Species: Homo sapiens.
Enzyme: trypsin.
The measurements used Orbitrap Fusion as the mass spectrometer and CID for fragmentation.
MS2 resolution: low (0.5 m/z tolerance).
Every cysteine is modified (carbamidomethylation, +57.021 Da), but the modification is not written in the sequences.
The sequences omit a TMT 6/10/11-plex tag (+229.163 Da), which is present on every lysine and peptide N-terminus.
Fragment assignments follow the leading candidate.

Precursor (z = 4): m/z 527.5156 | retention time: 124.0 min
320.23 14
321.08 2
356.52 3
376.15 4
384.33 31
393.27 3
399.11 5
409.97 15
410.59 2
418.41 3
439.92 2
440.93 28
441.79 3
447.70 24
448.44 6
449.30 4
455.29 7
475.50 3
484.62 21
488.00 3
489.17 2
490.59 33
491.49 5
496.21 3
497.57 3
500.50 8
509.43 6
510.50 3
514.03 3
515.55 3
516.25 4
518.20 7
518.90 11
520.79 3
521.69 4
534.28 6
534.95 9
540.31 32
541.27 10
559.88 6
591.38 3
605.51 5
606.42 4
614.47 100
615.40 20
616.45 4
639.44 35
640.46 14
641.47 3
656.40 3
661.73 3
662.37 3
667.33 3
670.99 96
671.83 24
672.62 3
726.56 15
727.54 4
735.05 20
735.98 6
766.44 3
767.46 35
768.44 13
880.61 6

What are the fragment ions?
614.47  y10 2+
670.99  y11 2+
639.44  b3
767.46  b4
490.59  y12 3+ or y8 2+
540.31  b2
384.33  b4 2+
440.93  b5 2+
447.70  y11 3+
735.05  y12 2+
409.97  y10 3+
640.46  b3 isotope
320.23  b3 2+
768.44  b4 isotope
541.27  b2 isotope
880.61  b5
393.27  b1
667.33  y5

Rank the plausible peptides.
YFVQLCSALEHMHSR (confidence 99%)

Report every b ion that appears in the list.
b1, b2, b3, b4 and b5.

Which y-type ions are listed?
y5, y10, y11 and y12.

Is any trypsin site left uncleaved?
Missed sites: 0.

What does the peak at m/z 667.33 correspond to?
The ion observed at m/z 667.33 is y5. It represents the last 5 residues (HMHSR), charge 1+.